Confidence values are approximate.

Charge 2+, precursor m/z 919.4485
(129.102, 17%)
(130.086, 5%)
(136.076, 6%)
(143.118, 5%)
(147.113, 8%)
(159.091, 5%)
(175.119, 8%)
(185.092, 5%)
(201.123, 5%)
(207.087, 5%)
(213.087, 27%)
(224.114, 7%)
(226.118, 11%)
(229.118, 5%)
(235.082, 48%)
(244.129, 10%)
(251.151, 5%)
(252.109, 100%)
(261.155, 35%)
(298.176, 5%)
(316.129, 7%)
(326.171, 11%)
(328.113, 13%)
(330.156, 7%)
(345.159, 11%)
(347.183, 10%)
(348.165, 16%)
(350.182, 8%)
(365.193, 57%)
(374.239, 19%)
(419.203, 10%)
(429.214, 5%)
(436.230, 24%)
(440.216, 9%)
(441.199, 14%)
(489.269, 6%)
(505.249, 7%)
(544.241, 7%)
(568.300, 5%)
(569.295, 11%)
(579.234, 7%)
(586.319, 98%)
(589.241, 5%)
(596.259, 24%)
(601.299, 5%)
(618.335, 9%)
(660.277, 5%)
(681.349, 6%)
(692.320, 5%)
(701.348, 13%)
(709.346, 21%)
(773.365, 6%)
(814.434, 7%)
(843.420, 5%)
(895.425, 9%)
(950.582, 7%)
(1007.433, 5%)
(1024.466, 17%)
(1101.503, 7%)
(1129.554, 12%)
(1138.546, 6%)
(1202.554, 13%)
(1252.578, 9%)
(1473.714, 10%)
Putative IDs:
- NHLAC[+57.0215]IWEIDPDINK: 99%
PTMs: carbamidomethylation on C5
Matched intensity: 85%
Source protein: Succinate dehydrogenase [ubiquinone] iron-sulfur subunit, mitochondrial (A0A5K4EI03)
Protein's organism: Schistosoma mansoni
Order not fixed by the main ion series: N1-H2
Assigned peaks: 129.102: y1-H2O; 130.086: y1-NH3; 147.113: y1; 159.091: immonium W; 185.092: int. DP-CO; 201.123: int. ID-CO; 213.087: int. DP; 224.114: a2; 229.118: int. ID; 235.082: b2-NH3; 244.129: y2-NH3; 251.151: int. HL; 252.109: b2; 261.155: y2; 316.129: int. WE; 326.171: int. IDP; 328.113: int. DPD; 345.159: int. LAC[+57.0215]; 347.183: b3-H2O; 348.165: b3-NH3; 365.193: b3; 374.239: y3; 419.203: b4-NH3; 429.214: int. IWE; 436.230: b4; 440.216: int. PDIN; 441.199: int. IDPD; 489.269: y4; 544.241: int. WEID; 569.295: y5-NH3; 579.234: b5-NH3; 586.319: y5; 589.241: int. C[+57.0215]IWE; 596.259: b5; 681.349: a6; 692.320: b6-NH3; 701.348: y6; 709.346: b6; 814.434: y7; 895.425: b7; 1007.433: b8-NH3; 1024.466: b8; 1129.554: y9; 1252.578: b10; 1473.714: y12

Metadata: This one is from Schistosoma mansoni. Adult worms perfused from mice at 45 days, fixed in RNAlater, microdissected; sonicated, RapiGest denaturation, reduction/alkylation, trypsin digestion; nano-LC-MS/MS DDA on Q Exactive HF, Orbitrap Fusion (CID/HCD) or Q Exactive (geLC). Conditions of this sample: material: male head; time: adult, 45 days after mouse infection; sex: male. Protein digestion was performed with trypsin.